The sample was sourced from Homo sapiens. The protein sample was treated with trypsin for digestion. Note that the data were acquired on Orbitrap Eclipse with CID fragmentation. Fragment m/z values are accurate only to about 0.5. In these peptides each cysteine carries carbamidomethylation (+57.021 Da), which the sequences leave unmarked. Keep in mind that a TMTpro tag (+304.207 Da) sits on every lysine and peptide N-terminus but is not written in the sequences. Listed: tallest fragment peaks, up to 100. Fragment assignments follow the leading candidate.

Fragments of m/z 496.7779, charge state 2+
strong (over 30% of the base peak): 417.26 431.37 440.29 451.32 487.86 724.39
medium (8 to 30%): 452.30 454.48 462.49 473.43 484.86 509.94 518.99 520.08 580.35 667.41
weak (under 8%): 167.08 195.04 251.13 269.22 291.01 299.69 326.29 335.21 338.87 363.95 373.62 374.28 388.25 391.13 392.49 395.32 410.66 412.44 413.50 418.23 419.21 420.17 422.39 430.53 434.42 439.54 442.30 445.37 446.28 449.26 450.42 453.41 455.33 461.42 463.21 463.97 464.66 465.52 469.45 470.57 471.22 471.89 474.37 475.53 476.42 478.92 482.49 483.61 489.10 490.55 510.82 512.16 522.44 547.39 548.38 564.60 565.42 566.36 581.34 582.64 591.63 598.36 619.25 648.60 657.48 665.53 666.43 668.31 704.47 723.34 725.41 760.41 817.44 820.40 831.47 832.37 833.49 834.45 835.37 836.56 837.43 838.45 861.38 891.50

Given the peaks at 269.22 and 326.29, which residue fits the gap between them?
A gap of 57.07 fits glycine (G), residue mass 57.02.

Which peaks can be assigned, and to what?
269.22 -> y2 +HL | 326.29 -> y3 +G | 473.43 -> y4 +F | 449.26 -> b2 +SG | 667.41 -> b4 +AF | 724.39 -> b5 +G | 431.37 -> b6 2+ or b2-H2O | 487.86 -> parent-H2O 2+ | 474.37 -> y4 iso1 | 668.31 -> b4 iso1 | 725.41 -> b5 iso1

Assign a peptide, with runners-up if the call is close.
- SGAFGHL 0.95

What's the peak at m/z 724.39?
m/z 724.39 is b5: the first 5 residues (SGAFG), charge 1+.

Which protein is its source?
Tubulin beta-3 chain (TUBB3, Q13509), residues 78 to 84.

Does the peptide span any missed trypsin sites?
Zero.

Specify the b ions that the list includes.
b2, b4 and b5.